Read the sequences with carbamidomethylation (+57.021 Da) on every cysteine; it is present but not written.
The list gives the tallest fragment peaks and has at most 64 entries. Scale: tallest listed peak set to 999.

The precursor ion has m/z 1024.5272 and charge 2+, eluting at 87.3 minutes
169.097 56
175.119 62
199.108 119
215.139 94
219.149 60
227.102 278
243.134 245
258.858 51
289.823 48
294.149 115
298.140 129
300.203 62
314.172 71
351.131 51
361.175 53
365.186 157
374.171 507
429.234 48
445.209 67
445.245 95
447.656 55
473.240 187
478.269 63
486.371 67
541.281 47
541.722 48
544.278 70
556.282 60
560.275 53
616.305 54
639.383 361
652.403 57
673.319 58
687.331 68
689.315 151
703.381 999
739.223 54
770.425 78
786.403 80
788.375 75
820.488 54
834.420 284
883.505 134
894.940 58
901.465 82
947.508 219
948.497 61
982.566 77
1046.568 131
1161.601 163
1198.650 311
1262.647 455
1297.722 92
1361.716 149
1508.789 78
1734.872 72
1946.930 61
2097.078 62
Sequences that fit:
- IEAPEFVTDVLMPQLAM(ox)K (0.99)
Modifications: oxidation on M17
Mass error: +1.4 ppm
Share of listed intensity explained: 79%
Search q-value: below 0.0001
Taxon: Entamoeba histolytica
Identified fragments:
294.149  y2
365.186  y3
478.269  y4
703.381  y6
834.420  y7
947.508  y8
1046.568  y9
1161.601  y10
1262.647  y11
1361.716  y12
1508.789  y13
1734.872  y15
243.134  b2
314.172  b3
687.331  b6
786.403  b7
639.383  y6-CH4SO
770.425  y7-CH4SO
883.505  y8-CH4SO
1198.650  y11-CH4SO
1297.722  y12-CH4SO
894.940  y16-NH3^2+
215.139  a2
169.097  int AP
199.108  int PE-CO
227.102  int PE
298.140  int EAP
374.171  int PEF
429.234  int TDVL
445.209  int APEF
473.240  int PEFV
689.315  int PEFVTD

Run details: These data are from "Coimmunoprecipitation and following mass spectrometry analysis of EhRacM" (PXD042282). organism=Entamoeba histolytica HM-1:IMSS. Experimental condition: strain: HM-1:IMSS; material: trophozoites; genotype: HA-EhRacM overexpression; treatment: DSP crosslinking; medium: BIS medium; extract: anti-HA co-immunoprecipitation eluate. Proteins were cut into peptides with trypsin. Spectrometer: Orbitrap Fusion Lumos.